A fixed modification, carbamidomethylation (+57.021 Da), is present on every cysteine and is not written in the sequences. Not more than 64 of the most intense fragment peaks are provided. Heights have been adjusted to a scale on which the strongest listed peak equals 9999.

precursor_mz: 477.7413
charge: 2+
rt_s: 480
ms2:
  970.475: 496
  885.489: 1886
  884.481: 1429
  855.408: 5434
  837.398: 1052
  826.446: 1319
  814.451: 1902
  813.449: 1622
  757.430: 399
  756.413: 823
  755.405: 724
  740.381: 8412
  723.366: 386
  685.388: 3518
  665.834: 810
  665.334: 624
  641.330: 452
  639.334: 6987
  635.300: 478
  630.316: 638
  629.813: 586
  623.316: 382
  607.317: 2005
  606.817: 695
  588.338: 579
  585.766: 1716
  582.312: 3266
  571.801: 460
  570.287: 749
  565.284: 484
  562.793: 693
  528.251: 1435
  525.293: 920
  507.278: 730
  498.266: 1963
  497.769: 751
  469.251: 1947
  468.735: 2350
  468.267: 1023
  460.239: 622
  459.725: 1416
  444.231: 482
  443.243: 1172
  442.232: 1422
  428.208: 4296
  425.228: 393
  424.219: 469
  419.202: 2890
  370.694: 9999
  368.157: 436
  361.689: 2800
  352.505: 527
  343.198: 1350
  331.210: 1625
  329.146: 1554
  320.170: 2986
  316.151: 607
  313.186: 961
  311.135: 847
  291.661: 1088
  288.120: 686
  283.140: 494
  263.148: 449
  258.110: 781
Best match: VDTGGGHGVR [almost certain]
Elemental formula: C38H63N15O14; Calculated mass: 953.4679 Da; Mass error: +0.2 ppm; Share of listed intensity explained: 55%; Bond coverage: 7 of 9; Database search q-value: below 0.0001; Order not fixed by the main ion series: G8-R10
Annotated peaks: 370.694 y8 2+, 740.381 y8, 639.334 y7, 855.408 y9, 428.208 y9 2+, 582.312 y6, 320.170 y7 2+, 419.202 y9-H2O 2+, 361.689 y8-H2O 2+, 468.735 parent-H2O 2+, 331.210 y3, 291.661 y6 2+, 837.398 y9-H2O, 468.267 y4, 525.293 y5, 316.151 b3, 565.284 y6-NH3, 263.148 y5 2+
Probably co-isolated: SEAEQAGAPSKEPK/3 at m/z 476.90, with 288.120 b3, 588.338 y5, 685.388 y6, 813.449 y8, 884.481 y9

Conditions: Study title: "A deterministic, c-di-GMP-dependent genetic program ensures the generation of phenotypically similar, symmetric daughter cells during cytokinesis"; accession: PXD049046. Organism: Myxococcus xanthus. The sample: material: cells; treatment: biotin 100 µM and cephalexin 35 µg/ml; time: 4 h; medium: 1% CTT liquid medium; extract: streptavidin enrichment of biotinylated proteins, on-bead tryptic digest. Proteolytic enzyme: trypsin. Acquisition details: instrument Orbitrap Exploris 480, fragmentation HCD.